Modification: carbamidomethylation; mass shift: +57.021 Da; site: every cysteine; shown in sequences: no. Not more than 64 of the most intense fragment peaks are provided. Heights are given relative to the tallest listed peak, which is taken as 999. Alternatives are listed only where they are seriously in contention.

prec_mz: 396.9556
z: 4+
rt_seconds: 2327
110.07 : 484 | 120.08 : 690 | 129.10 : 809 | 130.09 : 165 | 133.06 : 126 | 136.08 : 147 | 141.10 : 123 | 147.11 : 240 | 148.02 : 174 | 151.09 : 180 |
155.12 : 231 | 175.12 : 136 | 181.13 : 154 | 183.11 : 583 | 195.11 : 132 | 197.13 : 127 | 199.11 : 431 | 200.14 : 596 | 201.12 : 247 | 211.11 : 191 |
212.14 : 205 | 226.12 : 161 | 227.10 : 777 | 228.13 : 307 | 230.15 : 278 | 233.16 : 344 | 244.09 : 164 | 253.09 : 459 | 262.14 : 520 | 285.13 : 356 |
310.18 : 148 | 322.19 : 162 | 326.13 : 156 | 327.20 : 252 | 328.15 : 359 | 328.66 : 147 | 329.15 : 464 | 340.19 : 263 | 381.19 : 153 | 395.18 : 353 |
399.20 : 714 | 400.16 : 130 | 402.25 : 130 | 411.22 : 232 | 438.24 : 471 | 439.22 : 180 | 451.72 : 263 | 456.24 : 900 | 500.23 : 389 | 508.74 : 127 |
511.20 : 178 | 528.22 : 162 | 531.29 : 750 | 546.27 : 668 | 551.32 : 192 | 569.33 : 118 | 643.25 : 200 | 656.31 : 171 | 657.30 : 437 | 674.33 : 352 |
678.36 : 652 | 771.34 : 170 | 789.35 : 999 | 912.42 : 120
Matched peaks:
y1: 147.11
y2: 262.14
y3: 399.20
y4: 546.27
y5: 674.33
y6: 789.35
y6++: 395.18
y7++: 451.72
y8++: 508.74
b2: 230.15
b3: 327.20
b4: 456.24
b5: 569.33
y1-H2O: 129.10
y1-NH3: 130.09
y3-H2O: 381.19
y5-H2O: 656.31
y5-NH3: 657.30
y5-H2O++: 328.66
y5-NH3++: 329.15
y6-H2O: 771.34
y8-NH3++: 500.23
b2-H2O: 212.14
b3-NH3: 310.18
b4-H2O: 438.24
b4-NH3: 439.22
b5-H2O: 551.32
int. TP: 199.11
int. LN-CO: 200.14
int. PE: 227.10
int. LN: 228.13
int. DQ: 244.09
int. HD: 253.09
int. FH: 285.13
int. TPE: 328.15
int. PEL: 340.19
int. FHD: 400.16
int. DQFH: 528.22
imm H: 110.07
imm F: 120.08
Top hit: KTPELNLDQFHDK 0.99
Modified residues: none; Error: -0.7 ppm; Explained intensity: 73%; Measured neutral mass: 1583.793 Da; Order not fixed by the main ion series: K1-T2

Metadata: The sample derives from Homo sapiens. The spectra were recorded with HCD fragmentation.